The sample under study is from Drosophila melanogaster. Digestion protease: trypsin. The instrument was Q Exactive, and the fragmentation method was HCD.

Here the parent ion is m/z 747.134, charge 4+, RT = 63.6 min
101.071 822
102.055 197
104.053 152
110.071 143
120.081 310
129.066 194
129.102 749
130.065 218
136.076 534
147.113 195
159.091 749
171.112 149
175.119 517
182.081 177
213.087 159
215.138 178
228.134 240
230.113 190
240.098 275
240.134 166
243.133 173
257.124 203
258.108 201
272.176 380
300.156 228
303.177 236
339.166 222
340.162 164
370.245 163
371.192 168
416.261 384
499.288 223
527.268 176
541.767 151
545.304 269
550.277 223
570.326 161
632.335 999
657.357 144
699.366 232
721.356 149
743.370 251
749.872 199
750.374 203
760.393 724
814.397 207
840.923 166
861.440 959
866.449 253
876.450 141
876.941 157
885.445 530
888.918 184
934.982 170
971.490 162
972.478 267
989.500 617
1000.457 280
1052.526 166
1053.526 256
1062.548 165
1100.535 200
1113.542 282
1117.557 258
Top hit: KQLEAEN[Deamidated]ADLKQELSAVQQTQSELQR (prob. 0.95)
Elemental formula: C124H209N37O48; Calculated mass: 2984.5051 Da; Backbone bonds with an ion: 17 of 25; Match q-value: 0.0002; Protein's organism: Drosophila melanogaster; Residues whose order the peaks leave open: K1-L3, A8-D9, K11-E13, L14-V17
Interpreted peaks:
101.071 822 imm Q
102.055 197 imm E
104.053 152 unassigned
110.071 143 unassigned
120.081 310 b2-18^2
129.066 194 unassigned
129.102 749 unassigned
130.065 218 unassigned
136.076 534 unassigned
147.113 195 unassigned
159.091 749 unassigned
171.112 149 internal AV
175.119 517 y1
182.081 177 unassigned
213.087 159 unassigned
215.138 178 internal LE-28
228.134 240 internal VQ
230.113 190 internal QT
240.098 275 internal QE-18
240.134 166 b2-17
243.133 173 internal LE
257.124 203 internal QQ
258.108 201 internal QE
272.176 380 unassigned
300.156 228 internal ADL
303.177 236 y2
339.166 222 unassigned
340.162 164 unassigned
370.245 163 b3
371.192 168 internal QLE
416.261 384 y3
499.288 223 b4
527.268 176 unassigned
541.767 151 unassigned
545.304 269 y4
550.277 223 y9-18^2
570.326 161 b5
632.335 999 y5
657.357 144 unassigned
699.366 232 b6
721.356 149 unassigned
743.370 251 y6-17
749.872 199 b13^2
750.374 203 b13^2 M+1
760.393 724 y6
814.397 207 b7
840.923 166 b15-18^2
861.440 959 y7
866.449 253 unassigned
876.450 141 b16-18^2
876.941 157 b16-17^2
885.445 530 unassigned
888.918 184 unassigned
934.982 170 b17^2
971.490 162 y8-18
972.478 267 y8-17
989.500 617 y8
1000.457 280 b9
1052.526 166 unassigned
1053.526 256 unassigned
1062.548 165 unassigned
1100.535 200 y9-17
1113.542 282 b10
1117.557 258 y9